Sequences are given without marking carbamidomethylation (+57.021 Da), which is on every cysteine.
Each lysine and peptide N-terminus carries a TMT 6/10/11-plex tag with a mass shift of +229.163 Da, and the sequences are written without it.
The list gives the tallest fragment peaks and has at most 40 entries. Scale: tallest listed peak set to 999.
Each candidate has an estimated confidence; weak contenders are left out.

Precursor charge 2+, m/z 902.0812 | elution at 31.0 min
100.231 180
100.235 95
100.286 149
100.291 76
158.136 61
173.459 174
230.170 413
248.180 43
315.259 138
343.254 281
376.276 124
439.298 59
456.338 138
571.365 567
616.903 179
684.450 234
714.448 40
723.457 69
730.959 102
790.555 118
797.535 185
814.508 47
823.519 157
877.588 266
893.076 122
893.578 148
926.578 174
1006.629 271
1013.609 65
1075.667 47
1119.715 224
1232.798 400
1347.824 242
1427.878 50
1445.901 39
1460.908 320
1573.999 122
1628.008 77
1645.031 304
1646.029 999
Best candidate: ILDLIESGKK
How sure: 99%
Alternatives: none
Mods: only the fixed ones | Chemical formula: C74[13C]12H150N15[15N]3O22 | Mass error: -0.4 ppm | Matched intensity: 64% | Cleavages seen: 8 of 9 | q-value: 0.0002 | Taxon: Homo sapiens | Precursor neutral mass: 1802.148 Da | Order not fixed by the main ion series: G8-K9
Assigned peaks: 230.170 -> intact tag; 315.259 -> a1; 343.254 -> b1; 376.276 -> y1; 456.338 -> b2; 571.365 -> b3; 616.903 -> y7^2; 684.450 -> b4; 714.448 -> b9^2; 730.959 -> y9^2; 790.555 -> y3; 797.535 -> b5; 877.588 -> y4; 893.076 -> precursor-H2O^2; 893.578 -> precursor-H2O^2 iso1; 926.578 -> b6; 1006.629 -> y5; 1013.609 -> b7; 1119.715 -> y6; 1232.798 -> y7; 1347.824 -> y8; 1427.878 -> b9; 1460.908 -> y9

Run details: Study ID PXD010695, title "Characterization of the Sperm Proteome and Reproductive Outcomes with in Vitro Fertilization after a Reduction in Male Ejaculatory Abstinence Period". In terms of species, the sample is from Homo sapiens. The digest was prepared with trypsin. The measurements used Orbitrap Fusion as the mass spectrometer and HCD for fragmentation.